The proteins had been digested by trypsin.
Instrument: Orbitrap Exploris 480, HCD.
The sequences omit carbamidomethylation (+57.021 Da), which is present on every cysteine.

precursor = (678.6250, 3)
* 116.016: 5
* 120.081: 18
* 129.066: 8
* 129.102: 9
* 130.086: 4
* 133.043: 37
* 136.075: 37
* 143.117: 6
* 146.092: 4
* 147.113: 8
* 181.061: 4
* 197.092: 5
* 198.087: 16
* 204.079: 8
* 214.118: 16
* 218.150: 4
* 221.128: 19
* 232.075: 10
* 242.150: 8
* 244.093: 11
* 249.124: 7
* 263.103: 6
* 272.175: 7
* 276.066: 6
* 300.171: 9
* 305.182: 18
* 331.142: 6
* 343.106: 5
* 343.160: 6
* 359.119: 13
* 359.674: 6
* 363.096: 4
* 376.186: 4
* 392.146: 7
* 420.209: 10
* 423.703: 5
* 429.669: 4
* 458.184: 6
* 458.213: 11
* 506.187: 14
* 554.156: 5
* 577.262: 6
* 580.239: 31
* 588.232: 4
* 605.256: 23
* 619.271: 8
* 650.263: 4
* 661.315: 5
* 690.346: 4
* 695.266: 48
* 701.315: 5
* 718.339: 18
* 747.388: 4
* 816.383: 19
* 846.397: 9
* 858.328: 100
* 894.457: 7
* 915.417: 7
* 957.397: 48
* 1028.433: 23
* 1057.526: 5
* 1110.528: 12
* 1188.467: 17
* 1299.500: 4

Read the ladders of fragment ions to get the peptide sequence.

The precursor at m/z 678.6250 with charge 3+ has a neutral mass of 2032.853 Da.

y series, read from the C-terminus, starting from water plus a proton (19.018):
y1 147.113: +128.095 = K
y2 218.150: +71.037 = A
y3 305.182: +87.032 = S
y4 420.209: +115.027 = D
y5 580.239: +160.030 = C(+57.02)
y6 695.266: +115.027 = D
y7 858.328: +163.062 = Y
y8 957.397: +99.069 = V
y9 1028.433: +71.036 = A
y10 1188.467: +160.034 = C(+57.02)
From the last y ion up to MH+: 845.39 = a stretch of undetermined residues

The b ladder begins at 1.007 (a proton) and is read from the N-terminus:
b2 214.118: +213.111 = possibly G + R, or N + V
b3 343.160: +129.042 = E
b4 458.184: +115.024 = D
b5 605.256: +147.072 = F
b6 718.339: +113.083 = L/I
b7 846.397: +128.058 = Q

Together the steps give <gap 213.111>EDFLQCAVYDCDSAK, with each open stretch written as its mass. Read L as L or I.

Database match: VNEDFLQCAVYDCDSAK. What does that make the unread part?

Gap 213.111 -> VN (213.111)
Total: 2032.851 Da calculated, 2032.853 Da from the precursor.

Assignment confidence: high
Ions assigned: 120.081 = imm F; 129.102 = y1-H2O; 130.086 = y1-NH3; 133.043 = imm C(cam); 136.075 = imm Y; 147.113 = y1; 197.092 = b2-NH3; 204.079 = CA-CO internal; 214.118 = b2; 218.150 = y2; 232.075 = CA internal; 242.150 = LQ internal; 244.093 = NE internal; 263.103 = DF internal; 276.066 = DC internal; 305.182 = y3; 331.142 = CAV internal; 343.160 = b3; 359.119 = NED internal; 363.096 = CDS internal; 376.186 = DFL internal; 392.146 = EDF internal; 420.209 = y4; 429.669 = y7²⁺; 458.184 = b4; 506.187 = NEDF internal; 554.156 = YDCD internal; 577.262 = a5; 580.239 = y5; 588.232 = b5-NH3; 605.256 = b5; 690.346 = a6; 695.266 = y6; 701.315 = b6-NH3; 718.339 = b6; 846.397 = b7; 858.328 = y7; 957.397 = y8; 1028.433 = y9; 1188.467 = y10; 1299.500 = y11-NH3